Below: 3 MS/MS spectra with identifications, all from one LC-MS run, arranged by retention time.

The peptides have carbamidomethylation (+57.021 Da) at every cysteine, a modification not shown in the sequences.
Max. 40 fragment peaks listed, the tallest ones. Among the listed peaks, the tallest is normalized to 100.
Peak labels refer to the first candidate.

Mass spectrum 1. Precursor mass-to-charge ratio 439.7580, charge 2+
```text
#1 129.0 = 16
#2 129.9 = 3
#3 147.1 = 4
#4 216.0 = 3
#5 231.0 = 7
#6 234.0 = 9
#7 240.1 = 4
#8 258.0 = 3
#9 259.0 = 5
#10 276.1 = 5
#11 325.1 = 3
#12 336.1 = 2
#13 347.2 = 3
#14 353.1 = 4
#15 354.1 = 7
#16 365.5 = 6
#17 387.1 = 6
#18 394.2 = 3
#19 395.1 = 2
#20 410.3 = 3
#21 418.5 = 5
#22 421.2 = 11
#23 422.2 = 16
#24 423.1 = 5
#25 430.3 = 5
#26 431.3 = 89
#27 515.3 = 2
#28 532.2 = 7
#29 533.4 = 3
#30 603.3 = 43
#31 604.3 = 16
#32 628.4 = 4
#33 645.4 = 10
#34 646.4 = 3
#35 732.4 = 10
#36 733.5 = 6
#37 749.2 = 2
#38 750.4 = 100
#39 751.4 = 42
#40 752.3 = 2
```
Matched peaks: 147.1 [y1]; 234.0 [y2]; 603.3 [y6]; 750.4 [y7]; 276.1 [b2]; 645.4 [b6]; 732.4 [b7]; 129.0 [y1-H2O]; 259.0 [b2-NH3]; 628.4 [b6-NH3]; 604.3 [y6 iso1]; 646.4 [b6 iso1]; 733.5 [b7 iso1]; 751.4 [y7 iso1]
Assignment: KFANALSK [confident]
Bonds covered: 4 of 7 | Organism: Mus musculus

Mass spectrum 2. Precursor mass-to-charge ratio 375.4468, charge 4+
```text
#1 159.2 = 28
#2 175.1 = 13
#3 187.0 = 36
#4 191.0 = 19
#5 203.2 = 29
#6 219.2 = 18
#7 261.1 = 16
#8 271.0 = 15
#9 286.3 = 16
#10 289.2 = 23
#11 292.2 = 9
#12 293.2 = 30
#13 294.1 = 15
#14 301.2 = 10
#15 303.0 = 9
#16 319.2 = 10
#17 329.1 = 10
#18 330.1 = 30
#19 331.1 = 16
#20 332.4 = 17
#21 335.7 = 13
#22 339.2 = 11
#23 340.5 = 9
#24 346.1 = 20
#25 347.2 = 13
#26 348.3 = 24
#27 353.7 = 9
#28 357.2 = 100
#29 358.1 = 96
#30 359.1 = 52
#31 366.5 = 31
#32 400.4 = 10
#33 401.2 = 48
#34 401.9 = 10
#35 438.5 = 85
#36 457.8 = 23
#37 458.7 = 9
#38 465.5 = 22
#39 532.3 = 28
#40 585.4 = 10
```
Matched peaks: 401.2 [y6++]; 438.5 [y10+++]; 187.0 [b2]; 301.2 [b3]; 159.2 [a2]; 293.2 [b5++ or y4++]; 457.8 [y7++ or b8++]; 585.4 [y4 or b5]
Assignment: DANRQISEYKFK [confident]
Bonds covered: 3 of 11 | Organism: Mus musculus

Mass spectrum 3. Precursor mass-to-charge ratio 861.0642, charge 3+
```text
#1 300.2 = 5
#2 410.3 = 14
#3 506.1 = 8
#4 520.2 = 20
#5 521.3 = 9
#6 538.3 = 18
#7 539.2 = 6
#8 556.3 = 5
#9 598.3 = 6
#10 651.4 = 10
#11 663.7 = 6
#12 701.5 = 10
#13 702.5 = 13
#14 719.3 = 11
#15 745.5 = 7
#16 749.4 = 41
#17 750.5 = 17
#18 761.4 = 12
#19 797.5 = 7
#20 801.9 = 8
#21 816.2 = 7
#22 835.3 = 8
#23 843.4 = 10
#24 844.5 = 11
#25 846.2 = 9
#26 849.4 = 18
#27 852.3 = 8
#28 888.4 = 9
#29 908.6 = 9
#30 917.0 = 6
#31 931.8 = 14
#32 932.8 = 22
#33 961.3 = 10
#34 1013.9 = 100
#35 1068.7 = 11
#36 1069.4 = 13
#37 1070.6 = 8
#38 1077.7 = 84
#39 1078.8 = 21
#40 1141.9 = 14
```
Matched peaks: 506.1 [y4]; 749.4 [y6]; 961.3 [y8]; 888.4 [y14++]; 931.8 [y15++]; 1013.9 [y16++]; 1077.7 [y17++]; 1141.9 [y18++]; 761.4 [y18+++]; 300.2 [b3]; 556.3 [b5]; 719.3 [b6]; 917.0 [b15++]; 410.3 [b4-H2O]; 538.3 [b5-H2O]; 801.9 [b13-H2O++]; 750.5 [y6 iso1]
Assignment: EAVKQYSSYNFFRPDNEEAMR [probable]
Bonds covered: 8 of 20 | Organism: Mus musculus

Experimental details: The analysed material came from Mus musculus. Sample details: strain: Neuro2A; material: cells; extract: anti-FLAG immunoprecipitate, SDS-PAGE gel. Protease: trypsin. Data were collected with CID fragmentation on LTQ Orbitrap. MS2 resolution: low (0.5 m/z tolerance).